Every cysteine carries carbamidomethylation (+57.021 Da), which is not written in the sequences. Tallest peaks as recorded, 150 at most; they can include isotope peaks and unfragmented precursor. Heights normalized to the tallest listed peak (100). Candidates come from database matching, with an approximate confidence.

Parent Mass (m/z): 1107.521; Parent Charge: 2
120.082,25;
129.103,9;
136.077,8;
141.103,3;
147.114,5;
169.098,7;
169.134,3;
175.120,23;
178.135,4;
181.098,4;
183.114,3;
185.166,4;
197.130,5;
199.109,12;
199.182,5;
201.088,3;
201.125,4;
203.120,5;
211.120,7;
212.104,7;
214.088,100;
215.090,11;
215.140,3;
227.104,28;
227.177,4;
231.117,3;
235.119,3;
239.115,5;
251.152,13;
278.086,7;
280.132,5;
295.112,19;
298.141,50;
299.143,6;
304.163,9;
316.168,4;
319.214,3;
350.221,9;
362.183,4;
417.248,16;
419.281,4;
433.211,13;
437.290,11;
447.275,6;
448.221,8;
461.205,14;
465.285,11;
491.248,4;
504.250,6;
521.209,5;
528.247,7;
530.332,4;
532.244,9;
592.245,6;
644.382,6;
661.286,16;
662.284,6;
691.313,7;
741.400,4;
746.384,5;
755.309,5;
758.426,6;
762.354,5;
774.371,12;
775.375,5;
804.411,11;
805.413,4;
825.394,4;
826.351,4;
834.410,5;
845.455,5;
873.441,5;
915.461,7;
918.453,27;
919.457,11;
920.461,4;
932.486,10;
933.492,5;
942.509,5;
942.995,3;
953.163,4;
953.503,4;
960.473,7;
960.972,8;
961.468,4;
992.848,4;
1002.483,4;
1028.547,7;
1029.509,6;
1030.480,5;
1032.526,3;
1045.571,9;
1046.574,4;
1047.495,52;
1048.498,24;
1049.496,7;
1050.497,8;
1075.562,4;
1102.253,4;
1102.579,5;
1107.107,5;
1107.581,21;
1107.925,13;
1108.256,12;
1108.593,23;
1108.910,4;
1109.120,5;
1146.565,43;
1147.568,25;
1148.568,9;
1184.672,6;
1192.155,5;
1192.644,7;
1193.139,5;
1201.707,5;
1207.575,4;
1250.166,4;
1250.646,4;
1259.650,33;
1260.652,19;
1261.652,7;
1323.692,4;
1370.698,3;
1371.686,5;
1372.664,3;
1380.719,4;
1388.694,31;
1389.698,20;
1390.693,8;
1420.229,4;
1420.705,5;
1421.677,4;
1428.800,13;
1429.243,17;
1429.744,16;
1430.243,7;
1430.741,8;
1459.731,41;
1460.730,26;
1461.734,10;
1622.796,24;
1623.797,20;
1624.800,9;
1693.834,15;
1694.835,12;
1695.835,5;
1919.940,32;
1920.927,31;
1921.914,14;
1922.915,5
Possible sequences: {"FM(ox)PEAYAELVENCNILER": "99%"}
Modified residues: oxidation on M2
Intensity explained: 57%
Bonds covered: 15 of 17
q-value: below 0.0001
Neutral mass: 2213.027 Da
Matched peaks:
m/z 175.120: y1
m/z 304.163: y2
m/z 417.248: y3
m/z 530.332: y4
m/z 644.382: y5
m/z 804.411: y6
m/z 918.453: y7
m/z 1047.495: y8
m/z 1146.565: y9
m/z 1259.650: y10
m/z 1388.694: y11
m/z 1459.731: y12
m/z 1622.796: y13
m/z 1693.834: y14
m/z 1919.940: y16
m/z 960.473: y16(2+)
m/z 295.112: b2
m/z 521.209: b4
m/z 592.245: b5
m/z 755.309: b6
m/z 826.351: b7
m/z 1030.480: y8-17
m/z 528.247: b5-64
m/z 691.313: b6-64
m/z 762.354: b7-64
m/z 199.109: internal PE-28
m/z 199.182: internal IL-28
m/z 201.088: internal EA
m/z 227.104: internal PE
m/z 227.177: internal IL
m/z 280.132: internal PEA-18
m/z 298.141: internal PEA
m/z 461.205: internal PEAY
m/z 532.244: internal PEAYA
m/z 661.286: internal PEAYAE
m/z 120.082: imm. F
m/z 136.077: imm. Y
m/z 299.143: internal PEA M+1
m/z 662.284: internal PEAYAE M+1
m/z 805.413: y6 M+1
m/z 919.457: y7 M+1
m/z 920.461: y7 M+2
m/z 960.972: y16(2+) M+1
m/z 961.468: y16(2+) M+2
m/z 1048.498: y8 M+1
m/z 1049.496: y8 M+2
m/z 1050.497: y8 M+3
m/z 1147.568: y9 M+1
m/z 1148.568: y9 M+2
m/z 1260.652: y10 M+1
m/z 1261.652: y10 M+2
m/z 1389.698: y11 M+1
m/z 1390.693: y11 M+2
m/z 1460.730: y12 M+1
m/z 1461.734: y12 M+2
m/z 1623.797: y13 M+1
m/z 1624.800: y13 M+2
m/z 1694.835: y14 M+1
m/z 1695.835: y14 M+2
m/z 1920.927: y16 M+1

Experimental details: Sample: Arabidopsis thaliana. Experimental condition: strain: Col-0; genotype: wild type; material: seedlings (cotyledons); treatment: lincomycin; time: 6 days after sowing; extract: soluble protein fraction. Proteolysis was carried out with trypsin. Instrument: Q Exactive.